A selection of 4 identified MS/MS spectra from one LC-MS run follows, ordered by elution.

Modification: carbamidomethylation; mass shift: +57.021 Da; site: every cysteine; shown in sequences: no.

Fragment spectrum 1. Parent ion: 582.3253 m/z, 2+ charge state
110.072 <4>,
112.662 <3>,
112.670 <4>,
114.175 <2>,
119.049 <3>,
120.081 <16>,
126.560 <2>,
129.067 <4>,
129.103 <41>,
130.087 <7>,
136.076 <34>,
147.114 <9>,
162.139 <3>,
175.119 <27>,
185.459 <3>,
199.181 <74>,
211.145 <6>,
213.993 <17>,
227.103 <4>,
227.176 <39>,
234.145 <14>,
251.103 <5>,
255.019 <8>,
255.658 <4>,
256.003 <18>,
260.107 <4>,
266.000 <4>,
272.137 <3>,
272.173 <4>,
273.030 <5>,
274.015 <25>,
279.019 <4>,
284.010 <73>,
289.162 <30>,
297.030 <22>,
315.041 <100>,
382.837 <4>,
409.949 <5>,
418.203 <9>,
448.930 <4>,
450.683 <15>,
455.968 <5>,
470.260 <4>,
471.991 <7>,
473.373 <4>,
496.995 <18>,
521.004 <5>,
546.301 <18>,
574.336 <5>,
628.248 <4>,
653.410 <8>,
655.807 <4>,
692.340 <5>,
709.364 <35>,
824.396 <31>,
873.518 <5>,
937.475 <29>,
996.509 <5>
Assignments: 136.076 (immonium Y) | 175.119 (y1) | 199.181 (a2) | 227.176 (b2) | 272.137 (y2-NH3) | 289.162 (y2) | 418.203 (y3) | 546.301 (y4) | 692.340 (y5-NH3) | 709.364 (y5) | 824.396 (y6) | 937.475 (y7)
Putative peptide: LLIDYKENR, probability 99%
Backbone bonds with an ion: 7 of 8; From protein: Plexin-A4 (PLXNA4, Q9HCM2); Protein positions: 118-126; Species: Homo sapiens

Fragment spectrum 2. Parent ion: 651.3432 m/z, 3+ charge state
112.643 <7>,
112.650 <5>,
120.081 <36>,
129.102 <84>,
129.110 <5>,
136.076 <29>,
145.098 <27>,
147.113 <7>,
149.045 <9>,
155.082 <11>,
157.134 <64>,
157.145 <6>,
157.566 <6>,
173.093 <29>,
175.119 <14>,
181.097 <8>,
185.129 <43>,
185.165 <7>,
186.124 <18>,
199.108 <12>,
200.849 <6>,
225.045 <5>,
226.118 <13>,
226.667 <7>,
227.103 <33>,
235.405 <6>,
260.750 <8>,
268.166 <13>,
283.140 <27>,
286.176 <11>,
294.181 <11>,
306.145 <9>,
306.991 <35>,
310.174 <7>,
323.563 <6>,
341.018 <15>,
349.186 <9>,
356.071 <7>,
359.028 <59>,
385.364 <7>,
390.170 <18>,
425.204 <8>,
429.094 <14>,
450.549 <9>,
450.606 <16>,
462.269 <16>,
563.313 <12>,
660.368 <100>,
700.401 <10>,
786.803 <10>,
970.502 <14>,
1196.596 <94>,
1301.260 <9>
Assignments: 120.081 (immonium F) | 136.076 (immonium Y) | 145.098 (AT-CO internal) | 155.082 (AT-H2O internal) | 157.134 (a2) | 173.093 (AT internal) | 175.119 (y1) | 181.097 (PT-H2O internal) | 185.129 (b2) | 186.124 (GK internal) | 199.108 (PT internal) | 227.103 (PE internal) | 268.166 (b3-H2O) | 286.176 (b3) | 349.186 (y3) | 462.269 (y4) | 563.313 (y5) | 660.368 (y6) | 970.502 (y8) | 1196.596 (y10)
Putative peptide: IATAVDGKPEYFPTISSR, probability 99%
Backbone bonds with an ion: 9 of 17; From protein: Plexin-A4 (PLXNA4, Q9HCM2); Protein positions: 185-202; Species: Homo sapiens

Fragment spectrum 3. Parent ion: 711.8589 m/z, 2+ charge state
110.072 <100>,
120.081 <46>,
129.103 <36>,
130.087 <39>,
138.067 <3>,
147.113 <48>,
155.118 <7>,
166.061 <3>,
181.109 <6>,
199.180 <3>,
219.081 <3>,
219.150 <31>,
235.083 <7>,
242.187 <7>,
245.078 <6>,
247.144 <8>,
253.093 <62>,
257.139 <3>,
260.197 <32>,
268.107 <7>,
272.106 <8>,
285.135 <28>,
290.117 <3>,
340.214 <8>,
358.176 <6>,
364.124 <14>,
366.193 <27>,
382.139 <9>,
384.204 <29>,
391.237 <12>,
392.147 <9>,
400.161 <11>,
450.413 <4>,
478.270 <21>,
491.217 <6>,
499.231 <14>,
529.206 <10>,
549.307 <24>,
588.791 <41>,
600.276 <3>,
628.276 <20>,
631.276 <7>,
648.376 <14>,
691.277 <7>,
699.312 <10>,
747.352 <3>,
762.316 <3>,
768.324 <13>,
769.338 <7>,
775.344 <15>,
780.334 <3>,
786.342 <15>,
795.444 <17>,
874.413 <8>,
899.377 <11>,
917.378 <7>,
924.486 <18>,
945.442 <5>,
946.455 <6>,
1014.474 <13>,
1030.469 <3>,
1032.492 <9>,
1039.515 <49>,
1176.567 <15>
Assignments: 110.072 (immonium H) | 120.081 (immonium F) | 129.103 (y1-H2O) | 130.087 (y1-NH3) | 147.113 (y1) | 219.081 (SM internal) | 219.150 (a2) | 242.187 (y2-H2O) | 245.078 (DE internal) | 247.144 (b2) | 253.093 (HD internal) | 257.139 (FH-CO internal) | 260.197 (y2) | 272.106 (ASM-H2O internal) | 285.135 (FH internal) | 290.117 (ASM internal) | 364.124 (HDE-H2O internal) | 366.193 (b3-H2O) | 382.139 (HDE internal) | 384.204 (b3) | 391.237 (y3) | 392.147 (DEF internal) | 400.161 (FHD internal) | 478.270 (y4) | 491.217 (DEFV internal) | 499.231 (b4) | 529.206 (FHDE internal) | 549.307 (y5) | 588.791 (y10++) | 600.276 (a5) | 628.276 (b5) | 648.376 (y6) | 747.352 (a6) | 775.344 (b6) | 795.444 (y7) | 874.413 (b7) | 924.486 (y8) | 945.442 (b8) | 1014.474 (b9-H2O) | 1039.515 (y9) | 1176.567 (y10)
Putative peptide: VFHDEFVASMIK, probability 99%
Backbone bonds with an ion: 10 of 11; From protein: Plexin-A4 (PLXNA4, Q9HCM2); Protein positions: 217-228; Species: Homo sapiens

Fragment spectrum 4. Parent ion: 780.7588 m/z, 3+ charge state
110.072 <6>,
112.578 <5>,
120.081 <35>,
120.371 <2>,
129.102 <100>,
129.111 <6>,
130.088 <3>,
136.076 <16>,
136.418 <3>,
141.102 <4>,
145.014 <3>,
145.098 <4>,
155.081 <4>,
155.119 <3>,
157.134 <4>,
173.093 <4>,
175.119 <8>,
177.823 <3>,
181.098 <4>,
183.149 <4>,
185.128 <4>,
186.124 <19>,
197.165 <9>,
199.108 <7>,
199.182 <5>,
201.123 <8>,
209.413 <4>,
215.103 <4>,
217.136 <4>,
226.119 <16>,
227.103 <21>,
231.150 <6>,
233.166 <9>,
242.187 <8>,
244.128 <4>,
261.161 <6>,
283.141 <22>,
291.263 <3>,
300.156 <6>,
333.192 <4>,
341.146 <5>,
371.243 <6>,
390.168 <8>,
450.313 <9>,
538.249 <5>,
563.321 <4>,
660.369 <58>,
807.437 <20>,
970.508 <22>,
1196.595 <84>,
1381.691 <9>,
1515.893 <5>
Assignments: 120.081 (immonium F) | 136.076 (immonium Y) | 145.098 (AT-CO internal) | 155.081 (AT-H2O internal) | 157.134 (IA-CO internal) | 173.093 (AT internal) | 175.119 (y1) | 181.098 (PT-H2O internal) | 185.128 (IA internal) | 186.124 (b3-H2O++) | 199.108 (PT internal) | 201.123 (IS internal) | 215.103 (VD internal) | 226.119 (ATA-H2O internal) | 227.103 (PE internal) | 233.166 (LF-CO internal) | 242.187 (b2) | 244.128 (ATA internal) | 261.161 (LF internal) | 371.243 (b3-H2O) | 390.168 (PEY internal) | 563.321 (y5) | 660.369 (y6) | 807.437 (y7) | 970.508 (y8) | 1196.595 (y10)
Putative peptide: KLFIATAVDGKPEYFPTISSR, probability 90%
Backbone bonds with an ion: 7 of 20; From protein: Plexin-A4 (PLXNA4, Q9HCM2); Protein positions: 182-202; Species: Homo sapiens

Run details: Taxon: Homo sapiens. MS/MS fragmentation: HCD.